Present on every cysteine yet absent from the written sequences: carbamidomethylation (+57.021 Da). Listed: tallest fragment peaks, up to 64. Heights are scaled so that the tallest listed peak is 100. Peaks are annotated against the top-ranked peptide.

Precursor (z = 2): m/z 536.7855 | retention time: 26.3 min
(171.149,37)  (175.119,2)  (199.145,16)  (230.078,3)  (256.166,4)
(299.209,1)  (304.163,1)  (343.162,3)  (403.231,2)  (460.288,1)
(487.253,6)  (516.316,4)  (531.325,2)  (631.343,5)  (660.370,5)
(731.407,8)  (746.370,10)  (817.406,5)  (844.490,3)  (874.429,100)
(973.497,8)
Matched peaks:
175.119 y1 +R
304.163 y2 +E
403.231 y3 +V
516.316 y4 +L
631.343 y5 +D
746.370 y6 +D
817.406 y7 +A
874.429 y8 +G
973.497 y9 +V
487.253 y9^2
199.145 b2 +VV
256.166 b3 +G
171.149 a2
343.162 internal-VGAD
Best match: VVGADDLVER
Estimated confidence: 0.99
Explained intensity: 89% | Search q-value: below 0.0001 | Precursor neutral mass: 1071.556 Da | Order not shown by the fragments: none

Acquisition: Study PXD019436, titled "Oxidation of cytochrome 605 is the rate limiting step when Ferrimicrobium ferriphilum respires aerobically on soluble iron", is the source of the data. Sample from Ferrimicrobium acidiphilum DSM 19497. The study asks which respiratory proteins let the acidophilic actinobacterium Ferrimicrobium acidiphilum oxidise extracellular ferrous iron, combining in situ absorbance kinetics on intact cells with genomic and proteomic analysis. For the proteome, a single cell pellet was digested and fractionated offline into 12 fractions, each analysed by LC-MS/MS. Recorded for this sample: strain: DSM 19497; material: cells. The peptides come from proteins digested with trypsin. MS/MS on Orbitrap Fusion, fragmentation by HCD.